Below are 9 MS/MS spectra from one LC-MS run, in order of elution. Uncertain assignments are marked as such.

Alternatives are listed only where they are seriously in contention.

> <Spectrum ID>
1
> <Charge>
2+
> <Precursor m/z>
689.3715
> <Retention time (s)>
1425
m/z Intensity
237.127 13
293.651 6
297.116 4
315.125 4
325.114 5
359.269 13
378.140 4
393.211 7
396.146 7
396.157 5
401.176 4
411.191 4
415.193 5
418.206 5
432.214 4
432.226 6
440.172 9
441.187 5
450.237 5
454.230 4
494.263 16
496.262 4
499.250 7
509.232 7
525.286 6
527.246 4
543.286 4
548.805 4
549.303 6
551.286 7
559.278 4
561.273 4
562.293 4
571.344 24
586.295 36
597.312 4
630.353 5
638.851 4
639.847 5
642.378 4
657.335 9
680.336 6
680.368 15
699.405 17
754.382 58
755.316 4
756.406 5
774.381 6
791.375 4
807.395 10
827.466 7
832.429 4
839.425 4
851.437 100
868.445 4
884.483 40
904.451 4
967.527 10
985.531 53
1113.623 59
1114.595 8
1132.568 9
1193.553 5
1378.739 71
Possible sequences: unidentified

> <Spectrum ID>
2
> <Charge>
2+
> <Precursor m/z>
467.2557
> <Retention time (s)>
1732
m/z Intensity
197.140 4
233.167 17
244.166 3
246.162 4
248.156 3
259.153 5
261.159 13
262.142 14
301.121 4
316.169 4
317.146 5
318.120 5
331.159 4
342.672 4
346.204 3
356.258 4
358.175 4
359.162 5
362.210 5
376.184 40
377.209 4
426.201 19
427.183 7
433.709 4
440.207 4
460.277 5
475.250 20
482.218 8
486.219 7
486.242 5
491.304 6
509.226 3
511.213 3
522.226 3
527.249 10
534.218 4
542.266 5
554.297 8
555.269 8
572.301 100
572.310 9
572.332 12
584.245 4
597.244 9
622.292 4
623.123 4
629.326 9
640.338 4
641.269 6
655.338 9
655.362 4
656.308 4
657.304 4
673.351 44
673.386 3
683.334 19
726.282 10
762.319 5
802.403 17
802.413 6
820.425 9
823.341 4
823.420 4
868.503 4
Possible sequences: {"LFTPVNDK": "fairly confident, 95%"}
Calculated mass: 932.4967 Da; Bonds covered: 6 of 7
Marked peaks: y5 = 572.301, y6 = 673.351, y3 = 376.184, y4 = 475.250, internal PVND = 426.201, a2 = 233.167, y2 = 262.142, b2 = 261.159, y7 = 820.425, b6-17 = 655.338, y5-18 = 554.297, y5-17 = 555.269, y7-18 = 802.413, b3 = 362.210, y3-17 = 359.162, y3-18 = 358.175

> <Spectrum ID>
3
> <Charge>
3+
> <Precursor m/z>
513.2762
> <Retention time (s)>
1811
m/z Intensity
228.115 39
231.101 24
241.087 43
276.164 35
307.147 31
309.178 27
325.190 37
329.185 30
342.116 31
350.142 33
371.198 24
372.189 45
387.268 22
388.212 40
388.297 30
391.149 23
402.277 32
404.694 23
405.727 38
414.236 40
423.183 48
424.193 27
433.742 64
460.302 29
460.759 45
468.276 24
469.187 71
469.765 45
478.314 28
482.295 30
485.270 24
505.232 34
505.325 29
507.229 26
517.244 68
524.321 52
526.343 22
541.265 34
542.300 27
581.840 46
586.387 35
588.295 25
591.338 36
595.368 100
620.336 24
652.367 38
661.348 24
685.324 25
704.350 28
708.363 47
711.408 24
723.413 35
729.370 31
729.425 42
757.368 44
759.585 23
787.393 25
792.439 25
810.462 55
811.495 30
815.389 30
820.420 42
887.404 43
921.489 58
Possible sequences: {"EVEELQSQAHVLR": "leaning, 70%"}
Marked peaks: y5 = 595.368, b4-18 = 469.187, y8-17 = 921.489, y7 = 810.462, y4 = 524.321, y8-18^2+ = 460.759, y8^2+ = 469.765, y7^2+ = 405.727, y6 = 723.413, b7 = 815.389, internal SQAH = 424.193, y7-18 = 792.439, y3 = 387.268

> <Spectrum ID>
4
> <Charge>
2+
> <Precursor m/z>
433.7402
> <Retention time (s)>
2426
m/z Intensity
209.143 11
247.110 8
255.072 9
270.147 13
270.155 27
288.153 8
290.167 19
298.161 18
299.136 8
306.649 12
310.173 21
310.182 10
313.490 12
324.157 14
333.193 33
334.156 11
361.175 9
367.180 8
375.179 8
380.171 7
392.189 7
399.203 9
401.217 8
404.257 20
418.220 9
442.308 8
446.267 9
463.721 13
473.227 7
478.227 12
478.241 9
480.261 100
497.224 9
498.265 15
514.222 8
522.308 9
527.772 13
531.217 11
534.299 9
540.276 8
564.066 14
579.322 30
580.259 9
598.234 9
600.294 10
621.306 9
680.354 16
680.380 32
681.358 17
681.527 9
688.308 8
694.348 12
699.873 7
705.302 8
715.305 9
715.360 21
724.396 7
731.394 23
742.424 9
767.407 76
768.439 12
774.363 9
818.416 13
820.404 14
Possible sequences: {"VSTVFWK": "leaning, 65%"}
Marked peaks: y3 = 480.261, y6 = 767.407, y2 = 333.193, y5 = 680.380, y4 = 579.322, y4^2+ = 290.167, b3-18 = 270.147, b5 = 534.299, b3 = 288.153

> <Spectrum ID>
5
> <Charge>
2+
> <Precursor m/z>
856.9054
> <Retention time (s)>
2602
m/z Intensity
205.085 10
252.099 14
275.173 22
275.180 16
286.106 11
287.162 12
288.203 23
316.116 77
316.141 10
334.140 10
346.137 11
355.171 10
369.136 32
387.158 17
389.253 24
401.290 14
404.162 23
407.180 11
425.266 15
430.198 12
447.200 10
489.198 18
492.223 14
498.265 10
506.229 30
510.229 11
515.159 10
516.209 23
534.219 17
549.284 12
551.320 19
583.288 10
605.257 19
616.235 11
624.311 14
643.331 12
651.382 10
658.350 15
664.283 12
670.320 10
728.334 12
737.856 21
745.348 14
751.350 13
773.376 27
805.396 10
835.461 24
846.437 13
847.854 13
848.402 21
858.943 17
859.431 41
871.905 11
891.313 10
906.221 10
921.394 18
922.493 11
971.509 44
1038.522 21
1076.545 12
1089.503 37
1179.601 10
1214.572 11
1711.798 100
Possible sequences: unknown

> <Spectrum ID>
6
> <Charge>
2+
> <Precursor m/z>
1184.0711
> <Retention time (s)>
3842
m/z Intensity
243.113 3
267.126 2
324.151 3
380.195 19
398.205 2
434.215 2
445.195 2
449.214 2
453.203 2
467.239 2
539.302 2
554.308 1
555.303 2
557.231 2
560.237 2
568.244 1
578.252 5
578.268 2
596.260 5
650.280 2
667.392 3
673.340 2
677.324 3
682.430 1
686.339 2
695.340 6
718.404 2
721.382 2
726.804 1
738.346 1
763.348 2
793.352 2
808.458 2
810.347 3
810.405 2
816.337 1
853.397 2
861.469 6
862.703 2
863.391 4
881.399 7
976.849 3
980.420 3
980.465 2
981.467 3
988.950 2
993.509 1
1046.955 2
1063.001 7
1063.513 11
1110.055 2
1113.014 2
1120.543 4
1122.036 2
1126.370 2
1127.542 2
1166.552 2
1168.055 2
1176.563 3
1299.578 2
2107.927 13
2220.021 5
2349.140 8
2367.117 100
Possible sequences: unassigned

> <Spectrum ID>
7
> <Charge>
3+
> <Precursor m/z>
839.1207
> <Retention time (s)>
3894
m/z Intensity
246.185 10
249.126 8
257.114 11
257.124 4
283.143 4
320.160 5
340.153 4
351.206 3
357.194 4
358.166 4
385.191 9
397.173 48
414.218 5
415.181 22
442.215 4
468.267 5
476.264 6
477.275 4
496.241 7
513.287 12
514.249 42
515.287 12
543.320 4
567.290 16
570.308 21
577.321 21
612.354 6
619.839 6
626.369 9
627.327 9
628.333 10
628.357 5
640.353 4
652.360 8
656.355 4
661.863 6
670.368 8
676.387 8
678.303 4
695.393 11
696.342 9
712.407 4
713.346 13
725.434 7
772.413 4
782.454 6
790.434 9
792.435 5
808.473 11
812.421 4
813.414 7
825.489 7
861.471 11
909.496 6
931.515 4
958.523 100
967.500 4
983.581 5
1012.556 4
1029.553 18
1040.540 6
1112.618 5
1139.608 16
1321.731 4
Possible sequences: no peptide assigned

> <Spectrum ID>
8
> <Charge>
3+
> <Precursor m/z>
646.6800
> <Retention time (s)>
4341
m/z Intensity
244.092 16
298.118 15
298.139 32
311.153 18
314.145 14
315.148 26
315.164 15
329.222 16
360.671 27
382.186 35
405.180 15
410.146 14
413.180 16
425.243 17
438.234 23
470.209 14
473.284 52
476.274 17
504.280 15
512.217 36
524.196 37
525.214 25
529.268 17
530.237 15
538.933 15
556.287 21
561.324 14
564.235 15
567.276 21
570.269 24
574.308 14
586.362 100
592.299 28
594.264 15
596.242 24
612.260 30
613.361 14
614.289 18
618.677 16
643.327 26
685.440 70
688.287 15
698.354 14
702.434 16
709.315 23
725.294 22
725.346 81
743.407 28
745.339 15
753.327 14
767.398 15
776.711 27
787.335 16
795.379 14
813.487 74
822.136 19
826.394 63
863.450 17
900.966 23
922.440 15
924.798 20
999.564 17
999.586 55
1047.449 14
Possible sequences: no peptide assigned

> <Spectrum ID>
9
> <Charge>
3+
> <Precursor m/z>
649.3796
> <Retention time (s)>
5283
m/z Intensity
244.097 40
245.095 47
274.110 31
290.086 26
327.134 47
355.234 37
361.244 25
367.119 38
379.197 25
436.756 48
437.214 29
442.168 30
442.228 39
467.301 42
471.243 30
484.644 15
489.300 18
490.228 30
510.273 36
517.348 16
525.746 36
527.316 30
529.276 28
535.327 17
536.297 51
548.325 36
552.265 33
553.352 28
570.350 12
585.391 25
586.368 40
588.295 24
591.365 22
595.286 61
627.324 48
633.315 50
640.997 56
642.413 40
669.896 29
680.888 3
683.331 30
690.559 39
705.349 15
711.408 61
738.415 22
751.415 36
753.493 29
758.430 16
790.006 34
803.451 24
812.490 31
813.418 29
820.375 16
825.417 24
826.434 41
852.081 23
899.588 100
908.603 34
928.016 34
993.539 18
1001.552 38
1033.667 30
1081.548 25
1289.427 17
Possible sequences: no peptide assigned

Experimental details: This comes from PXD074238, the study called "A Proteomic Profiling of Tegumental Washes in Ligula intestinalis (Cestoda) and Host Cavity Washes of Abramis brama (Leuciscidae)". Recorded for this sample: extract: PBS wash with protease inhibitors. enzyme=trypsin. Instrument of acquisition: timsTOF Pro.